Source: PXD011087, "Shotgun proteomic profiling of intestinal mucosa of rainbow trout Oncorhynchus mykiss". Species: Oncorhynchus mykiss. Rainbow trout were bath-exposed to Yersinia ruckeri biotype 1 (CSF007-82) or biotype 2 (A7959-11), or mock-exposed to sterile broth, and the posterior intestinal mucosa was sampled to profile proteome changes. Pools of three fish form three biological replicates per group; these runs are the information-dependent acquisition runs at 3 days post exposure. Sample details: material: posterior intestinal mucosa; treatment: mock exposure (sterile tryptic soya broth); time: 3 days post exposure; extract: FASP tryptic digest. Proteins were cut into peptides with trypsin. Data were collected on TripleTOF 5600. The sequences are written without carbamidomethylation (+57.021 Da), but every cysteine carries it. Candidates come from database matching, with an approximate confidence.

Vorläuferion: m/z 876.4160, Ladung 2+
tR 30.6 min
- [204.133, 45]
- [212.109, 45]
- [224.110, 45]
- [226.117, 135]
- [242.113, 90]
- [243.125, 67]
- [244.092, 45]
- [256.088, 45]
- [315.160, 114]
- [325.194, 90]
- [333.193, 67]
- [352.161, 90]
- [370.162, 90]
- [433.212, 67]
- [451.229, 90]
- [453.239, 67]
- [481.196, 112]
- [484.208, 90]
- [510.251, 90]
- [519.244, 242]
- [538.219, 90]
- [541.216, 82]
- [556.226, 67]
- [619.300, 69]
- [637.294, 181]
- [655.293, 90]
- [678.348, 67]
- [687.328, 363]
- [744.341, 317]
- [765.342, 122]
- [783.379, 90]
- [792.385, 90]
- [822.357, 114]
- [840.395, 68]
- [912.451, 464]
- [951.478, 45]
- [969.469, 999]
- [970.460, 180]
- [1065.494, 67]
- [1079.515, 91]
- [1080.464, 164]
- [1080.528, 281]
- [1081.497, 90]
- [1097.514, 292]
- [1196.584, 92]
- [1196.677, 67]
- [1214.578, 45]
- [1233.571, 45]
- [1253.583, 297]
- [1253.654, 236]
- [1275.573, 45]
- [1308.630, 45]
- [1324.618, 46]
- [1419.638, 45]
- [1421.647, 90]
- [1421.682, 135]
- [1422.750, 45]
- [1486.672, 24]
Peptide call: GESGPAGVQGPAGPAGEEGK
Estimated confidence: very strong
Modifications: none
Chemical formula: C72H114N22O29
Intensity explained: 66%
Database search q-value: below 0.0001
Order taken from the database: G1-G4, P11-A12, P14-A15, G16-E17, G19-K20
Fragment matches: 204.133: y2, 226.117: internal GPA, 242.113: internal SGP, 256.088: b3-H2O, 315.160: y3-H2O, 451.229: internal PAGPAG, 481.196: b6-H2O, 519.244: y5, 538.219: b7-H2O, 556.226: b7, 637.294: b8-H2O, 655.293: b8, 687.328: y7, 744.341: y8, 765.342: b9-H2O, 783.379: b9, 822.357: b10-H2O, 840.395: b10, 912.451: y10, 969.469: y11, 1065.494: b13, 1079.515: y12-H2O, 1097.514: y12, 1196.584: y13, 1233.571: b15, 1253.583: y14, 1324.618: y15, 1419.638: b17, 1421.682: y16